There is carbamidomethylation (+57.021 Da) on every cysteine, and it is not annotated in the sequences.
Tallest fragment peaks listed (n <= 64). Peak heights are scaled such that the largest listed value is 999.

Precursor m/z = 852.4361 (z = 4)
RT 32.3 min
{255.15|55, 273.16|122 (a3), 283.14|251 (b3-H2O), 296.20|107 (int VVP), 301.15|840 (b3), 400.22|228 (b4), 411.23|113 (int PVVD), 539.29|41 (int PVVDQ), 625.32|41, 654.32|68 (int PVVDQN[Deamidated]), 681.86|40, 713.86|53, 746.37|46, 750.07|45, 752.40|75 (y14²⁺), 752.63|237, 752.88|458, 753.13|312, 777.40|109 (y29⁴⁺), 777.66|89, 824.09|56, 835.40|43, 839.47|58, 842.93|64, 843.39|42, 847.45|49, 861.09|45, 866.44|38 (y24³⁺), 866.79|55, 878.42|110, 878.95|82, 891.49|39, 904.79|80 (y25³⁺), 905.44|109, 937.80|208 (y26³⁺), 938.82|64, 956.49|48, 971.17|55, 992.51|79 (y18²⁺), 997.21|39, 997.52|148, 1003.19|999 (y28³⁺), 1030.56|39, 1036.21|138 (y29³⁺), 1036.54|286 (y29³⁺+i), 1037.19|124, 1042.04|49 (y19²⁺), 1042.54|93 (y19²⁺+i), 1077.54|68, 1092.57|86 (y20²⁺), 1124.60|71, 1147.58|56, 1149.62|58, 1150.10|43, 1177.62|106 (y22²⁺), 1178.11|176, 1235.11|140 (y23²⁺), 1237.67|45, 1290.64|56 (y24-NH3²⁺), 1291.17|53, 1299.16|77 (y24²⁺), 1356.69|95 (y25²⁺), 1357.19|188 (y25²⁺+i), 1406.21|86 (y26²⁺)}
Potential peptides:
1. NSVVPVVDQN[Deamidated]GLTVLDHDELMRPDSTVASLGK	probable
Modified residues: deamidation on N10; Elemental formula: C145H240N40O52S; Calculated monoisotopic mass: 3405.7086 Da; Precursor error: +2.0 ppm; Explained intensity: 60%; Bond coverage: 11 of 31; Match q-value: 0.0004; Source protein: Acetyl-CoA acetyltransferase family protein (MXAN_6988, Q1CWX1); Taxon: Myxococcus xanthus; Neutral mass: 3405.715 Da; Residues whose order the peaks leave open: N1-V3, P5-V6, G11-L12, L15-D18, E19-K32

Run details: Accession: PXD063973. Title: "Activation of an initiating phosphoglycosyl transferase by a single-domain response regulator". The biological source of the sample is Myxococcus xanthus DK 1622. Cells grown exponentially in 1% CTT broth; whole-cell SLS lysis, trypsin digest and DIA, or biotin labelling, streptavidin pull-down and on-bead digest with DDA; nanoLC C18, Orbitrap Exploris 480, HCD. The sample: strain: DK1622 background; material: cells. The peptides come from proteins digested with trypsin. Spectra from Orbitrap Exploris 480, fragmentation method HCD.